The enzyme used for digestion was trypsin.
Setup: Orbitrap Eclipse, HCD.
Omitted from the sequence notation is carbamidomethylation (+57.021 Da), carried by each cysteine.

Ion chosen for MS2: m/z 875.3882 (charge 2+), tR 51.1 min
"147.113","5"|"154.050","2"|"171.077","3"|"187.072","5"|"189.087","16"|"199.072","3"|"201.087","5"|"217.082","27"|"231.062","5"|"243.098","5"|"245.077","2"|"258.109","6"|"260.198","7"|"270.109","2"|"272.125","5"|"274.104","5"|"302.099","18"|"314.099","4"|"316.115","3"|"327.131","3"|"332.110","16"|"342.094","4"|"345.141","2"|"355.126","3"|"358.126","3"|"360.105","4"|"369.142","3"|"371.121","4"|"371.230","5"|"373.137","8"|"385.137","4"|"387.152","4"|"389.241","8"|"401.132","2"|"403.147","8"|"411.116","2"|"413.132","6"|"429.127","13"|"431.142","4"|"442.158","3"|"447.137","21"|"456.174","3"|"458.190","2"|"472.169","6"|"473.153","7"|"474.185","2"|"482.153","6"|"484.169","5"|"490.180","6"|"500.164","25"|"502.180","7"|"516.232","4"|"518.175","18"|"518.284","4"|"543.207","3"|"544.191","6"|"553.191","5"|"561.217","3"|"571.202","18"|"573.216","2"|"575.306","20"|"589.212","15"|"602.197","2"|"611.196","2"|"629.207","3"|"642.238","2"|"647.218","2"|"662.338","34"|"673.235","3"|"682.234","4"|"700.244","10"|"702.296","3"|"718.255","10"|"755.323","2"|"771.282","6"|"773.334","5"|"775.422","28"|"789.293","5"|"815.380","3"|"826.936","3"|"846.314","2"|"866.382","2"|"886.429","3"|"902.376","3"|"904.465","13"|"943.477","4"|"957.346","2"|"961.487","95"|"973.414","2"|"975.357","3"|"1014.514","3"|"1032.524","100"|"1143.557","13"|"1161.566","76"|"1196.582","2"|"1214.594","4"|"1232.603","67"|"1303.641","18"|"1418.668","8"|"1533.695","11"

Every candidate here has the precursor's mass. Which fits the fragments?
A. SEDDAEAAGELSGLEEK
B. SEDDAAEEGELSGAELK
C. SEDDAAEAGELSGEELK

Best fit: C

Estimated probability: 0.99
Assignments: 147.113 (y1); 187.072 (internal DA); 189.087 (a2); 199.072 (b2-H2O); 201.087 (internal AE); 217.082 (b2); 231.062 (internal DD); 245.077 (internal ED); 258.109 (internal DAA); 260.198 (y2); 272.125 (internal AAE); 274.104 (internal SGE); 302.099 (internal DDA); 314.099 (b3-H2O); 316.115 (internal GEE); 332.110 (b3); 342.094 (internal EDD-H2O); 360.105 (internal EDD); 371.230 (y3-H2O); 373.137 (internal DDAA); 387.152 (internal DAAE); 389.241 (y3); 403.147 (internal SGEE); 429.127 (b4-H2O); 431.142 (internal EDDA); 447.137 (b4); 490.180 (a5); 500.164 (b5-H2O); 518.175 (b5); 518.284 (y4); 561.217 (a6); 571.202 (b6-H2O); 575.306 (y5); 589.212 (b6); 662.338 (y6); 700.244 (b7-H2O); 718.255 (b7); 771.282 (b8-H2O); 775.422 (y7); 789.293 (b8); 846.314 (b9); 866.382 (parent-H2O²⁺); 904.465 (y8); 943.477 (y9-H2O); 957.346 (b10-H2O); 961.487 (y9); 975.357 (b10); 1014.514 (y10-H2O); 1032.524 (y10); 1143.557 (y11-H2O); 1161.566 (y11); 1214.594 (y12-H2O); 1232.603 (y12); 1303.641 (y13); 1418.668 (y14); 1533.695 (y15)